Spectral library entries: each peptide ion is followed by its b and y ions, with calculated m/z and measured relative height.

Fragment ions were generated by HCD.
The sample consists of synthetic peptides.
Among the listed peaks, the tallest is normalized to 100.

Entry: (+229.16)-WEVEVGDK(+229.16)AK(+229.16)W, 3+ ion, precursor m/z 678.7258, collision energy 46
Mz: 416.25 | rel: 42 | ion: b1
Mz: 495.83 | rel: 14 | ion: y4²⁺
Mz: 545.29 | rel: 100 | ion: b2
Mz: 562.36 | rel: 26 | ion: y2
Mz: 581.85 | rel: 5 | ion: y6²⁺
Mz: 631.39 | rel: 4 | ion: y7²⁺
Mz: 633.39 | rel: 20 | ion: y3
Mz: 644.36 | rel: 37 | ion: b3
Mz: 701.39 | rel: 2 | ion: b8²⁺
Mz: 773.40 | rel: 57 | ion: b4
Mz: 872.47 | rel: 13 | ion: b5
Mz: 929.49 | rel: 6 | ion: b6
Mz: 990.65 | rel: 6 | ion: y4
Mz: 1044.52 | rel: 24 | ion: b7
Mz: 1162.70 | rel: 5 | ion: y6
Mz: 1390.81 | rel: 4 | ion: y8

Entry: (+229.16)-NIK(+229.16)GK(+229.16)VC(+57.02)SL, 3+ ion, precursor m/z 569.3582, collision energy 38
Mz: 132.10 | rel: 8 | ion: y1
Mz: 219.13 | rel: 12 | ion: y2
Mz: 344.21 | rel: 100 | ion: b1
Mz: 379.16 | rel: 18 | ion: y3
Mz: 407.78 | rel: 41 | ion: b3²⁺
Mz: 436.29 | rel: 11 | ion: b4²⁺
Mz: 457.30 | rel: 43 | ion: b2
Mz: 614.92 | rel: 27 | ion: b5²⁺
Mz: 625.39 | rel: 68 | ion: y7²⁺
Mz: 664.46 | rel: 13 | ion: b6²⁺
Mz: 681.93 | rel: 64 | ion: y8²⁺
Mz: 744.47 | rel: 7 | ion: b7²⁺
Mz: 835.49 | rel: 9 | ion: y5
Mz: 892.51 | rel: 49 | ion: y6

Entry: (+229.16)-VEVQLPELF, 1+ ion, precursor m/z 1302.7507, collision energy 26
Mz: 329.24 | rel: 2 | ion: b1
Mz: 458.28 | rel: 6 | ion: b2
Mz: 505.27 | rel: 5 | ion: y4
Mz: 557.35 | rel: 12 | ion: b3
Mz: 618.35 | rel: 2 | ion: y5
Mz: 685.41 | rel: 39 | ion: b4
Mz: 798.49 | rel: 100 | ion: b5
Mz: 895.55 | rel: 2 | ion: b6
Mz: 1024.59 | rel: 13 | ion: b7
Mz: 1137.67 | rel: 25 | ion: b8

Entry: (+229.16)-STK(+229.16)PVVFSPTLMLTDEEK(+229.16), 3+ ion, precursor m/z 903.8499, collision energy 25
Mz: 376.28 | rel: 67 | ion: y1
Mz: 535.85 | rel: 33 | ion: b6²⁺
Mz: 609.39 | rel: 33 | ion: b7²⁺
Mz: 634.36 | rel: 33 | ion: y3
Mz: 652.90 | rel: 100 | ion: b8²⁺
Mz: 703.38 | rel: 33 | ion: y10²⁺
Mz: 749.39 | rel: 33 | ion: y4
Mz: 751.95 | rel: 33 | ion: b10²⁺
Mz: 808.49 | rel: 100 | ion: b11²⁺
Mz: 850.44 | rel: 67 | ion: y5
Mz: 874.02 | rel: 100 | ion: b12²⁺
Mz: 930.56 | rel: 67 | ion: b13²⁺
Mz: 963.52 | rel: 33 | ion: y6
Mz: 981.08 | rel: 33 | ion: b14²⁺
Mz: 1038.59 | rel: 33 | ion: b15²⁺
Mz: 1094.56 | rel: 33 | ion: y7

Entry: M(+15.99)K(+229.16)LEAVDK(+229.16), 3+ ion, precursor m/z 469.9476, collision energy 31
Mz: 246.15 | rel: 2 | ion: y2²⁺
Mz: 253.15 | rel: 10 | ion: b2²⁺
Mz: 295.69 | rel: 6 | ion: y3²⁺
Mz: 309.70 | rel: 57 | ion: b3²⁺
Mz: 374.22 | rel: 17 | ion: b4²⁺
Mz: 376.28 | rel: 50 | ion: y1
Mz: 409.74 | rel: 12 | ion: b5²⁺
Mz: 459.27 | rel: 1 | ion: b6²⁺
Mz: 491.30 | rel: 100 | ion: y2
Mz: 505.30 | rel: 68 | ion: b2
Mz: 590.37 | rel: 58 | ion: y3
Mz: 618.38 | rel: 8 | ion: b3
Mz: 630.90 | rel: 3 | ion: y7²⁺
Mz: 661.41 | rel: 65 | ion: y4
Mz: 747.43 | rel: 8 | ion: b4
Mz: 790.45 | rel: 24 | ion: y5
Mz: 818.46 | rel: 7 | ion: b5
Mz: 903.53 | rel: 3 | ion: y6

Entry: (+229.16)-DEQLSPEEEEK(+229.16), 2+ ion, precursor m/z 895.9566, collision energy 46
Mz: 345.20 | rel: 100 | ion: b1
Mz: 376.28 | rel: 33 | ion: y1
Mz: 474.24 | rel: 88 | ion: b2
Mz: 505.32 | rel: 14 | ion: y2
Mz: 602.30 | rel: 77 | ion: b3
Mz: 634.36 | rel: 7 | ion: y3
Mz: 715.38 | rel: 16 | ion: b4
Mz: 763.40 | rel: 5 | ion: y4
Mz: 802.41 | rel: 9 | ion: b5
Mz: 892.45 | rel: 2 | ion: y5
Mz: 989.50 | rel: 6 | ion: y6
Mz: 1028.51 | rel: 1 | ion: b7
Mz: 1076.53 | rel: 2 | ion: y7